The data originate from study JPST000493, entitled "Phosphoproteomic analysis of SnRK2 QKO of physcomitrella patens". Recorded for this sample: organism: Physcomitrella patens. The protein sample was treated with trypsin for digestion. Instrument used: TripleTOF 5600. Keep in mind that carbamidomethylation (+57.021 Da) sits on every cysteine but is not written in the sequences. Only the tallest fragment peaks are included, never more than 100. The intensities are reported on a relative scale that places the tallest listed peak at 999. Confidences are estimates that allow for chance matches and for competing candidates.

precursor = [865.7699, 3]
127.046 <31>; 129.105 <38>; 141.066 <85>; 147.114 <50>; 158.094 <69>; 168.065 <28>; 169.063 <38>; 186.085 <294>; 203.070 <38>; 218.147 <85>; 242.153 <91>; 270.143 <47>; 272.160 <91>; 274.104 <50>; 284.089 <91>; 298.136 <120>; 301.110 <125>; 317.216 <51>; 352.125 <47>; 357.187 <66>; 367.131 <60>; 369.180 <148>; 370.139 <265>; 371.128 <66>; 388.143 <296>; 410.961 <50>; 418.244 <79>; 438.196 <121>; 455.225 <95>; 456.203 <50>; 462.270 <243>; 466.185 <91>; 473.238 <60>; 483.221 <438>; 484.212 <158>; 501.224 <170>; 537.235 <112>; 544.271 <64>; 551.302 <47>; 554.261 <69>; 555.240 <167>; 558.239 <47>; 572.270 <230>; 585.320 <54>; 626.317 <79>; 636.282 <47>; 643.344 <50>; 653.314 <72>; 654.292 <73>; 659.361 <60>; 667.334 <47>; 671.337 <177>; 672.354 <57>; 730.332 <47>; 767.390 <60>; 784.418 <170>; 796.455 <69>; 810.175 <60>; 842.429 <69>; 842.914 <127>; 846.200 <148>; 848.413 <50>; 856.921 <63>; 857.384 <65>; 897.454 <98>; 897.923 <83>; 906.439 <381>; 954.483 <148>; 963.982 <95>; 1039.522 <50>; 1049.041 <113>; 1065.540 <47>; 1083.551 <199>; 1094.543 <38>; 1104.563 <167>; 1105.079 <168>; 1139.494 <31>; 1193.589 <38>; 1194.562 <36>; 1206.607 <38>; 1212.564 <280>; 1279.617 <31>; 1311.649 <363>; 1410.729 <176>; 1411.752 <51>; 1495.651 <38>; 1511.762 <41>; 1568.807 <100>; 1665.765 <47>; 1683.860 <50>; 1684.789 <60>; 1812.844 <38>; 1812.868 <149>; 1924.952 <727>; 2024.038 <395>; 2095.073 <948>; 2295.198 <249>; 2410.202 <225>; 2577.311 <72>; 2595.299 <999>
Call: NADSIAVIQDGTVVEEGTHNDLVAK
P(correct): 0.99
Lower-ranked matches: none
Formula: C109H179N31O42; Theoretical neutral mass: 2594.2824 Da; Intensity explained: 62%; Bonds covered: 19 of 24; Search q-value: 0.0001; Order not shown by the fragments: N1-A2, G17-H19, N20-L22
Identified fragments: y1 (147.114) | y2 (218.147) | y3 (317.216) | y6 (659.361) | y9 (954.483) | y10 (1083.551) | y11 (1212.564) | y12 (1311.649) | y13 (1410.729) | y14 (1511.762) | y15 (1568.807) | y16++ (842.429) | y17++ (906.439) | y18 (1924.952) | y19 (2024.038) | y20 (2095.073) | y21++ (1104.563) | y22 (2295.198) | y23 (2410.202) | b2 (186.085) | b3 (301.110) | b4 (388.143) | b5 (501.224) | b6 (572.270) | b7 (671.337) | b8 (784.418) | y10-H2O (1065.540) | y11-H2O (1194.562) | y17-H2O++ (897.454) | y17-NH3++ (897.923) | y20-NH3++ (1039.522) | b2-NH3 (169.063) | b3-NH3 (284.089) | b4-H2O (370.139) | b5-H2O (483.221) | b5-NH3 (484.212) | b6-H2O (554.261) | b6-NH3 (555.240) | b7-H2O (653.314) | b8-NH3 (767.390) | a2 (158.094) | a6 (544.271) | SIA internal (272.160) | ADS internal (274.104)